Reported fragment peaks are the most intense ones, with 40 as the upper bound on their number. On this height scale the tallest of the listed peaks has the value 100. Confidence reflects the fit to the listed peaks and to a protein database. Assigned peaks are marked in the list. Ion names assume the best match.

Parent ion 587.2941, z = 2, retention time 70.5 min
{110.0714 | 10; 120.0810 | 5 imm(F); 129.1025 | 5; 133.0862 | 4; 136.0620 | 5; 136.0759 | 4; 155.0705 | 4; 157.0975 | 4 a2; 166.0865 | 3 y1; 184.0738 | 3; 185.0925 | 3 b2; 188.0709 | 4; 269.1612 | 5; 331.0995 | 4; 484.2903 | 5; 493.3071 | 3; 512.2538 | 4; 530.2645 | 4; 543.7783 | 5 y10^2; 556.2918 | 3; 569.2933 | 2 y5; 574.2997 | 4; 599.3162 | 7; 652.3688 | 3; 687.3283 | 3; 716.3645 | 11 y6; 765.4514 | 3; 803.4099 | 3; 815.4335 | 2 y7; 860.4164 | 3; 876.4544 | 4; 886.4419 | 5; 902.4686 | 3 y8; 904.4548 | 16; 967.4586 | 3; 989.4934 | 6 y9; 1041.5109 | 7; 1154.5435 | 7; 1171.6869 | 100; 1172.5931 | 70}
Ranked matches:
- SPSSVFTSKSF (99%)
Molecular formula: C53H80N12O18
Theoretical neutral mass: 1172.5714 Da
Precursor error: +2.0 ppm
Protein match: Arylamine N-acetyltransferase 1 (NAT1, P18440)
Order taken from the database: T7-S10

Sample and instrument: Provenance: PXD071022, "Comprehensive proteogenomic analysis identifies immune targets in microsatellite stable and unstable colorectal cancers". Source species: Homo sapiens. Conditions of this sample: material: primary tumor tissue (colon); clinical group: gastrointestinal stromal tumor; extract: HLA class I peptides (W6/32 immunoprecipitation). No protease was used to prepare these peptides. Instrument = Orbitrap Ascend.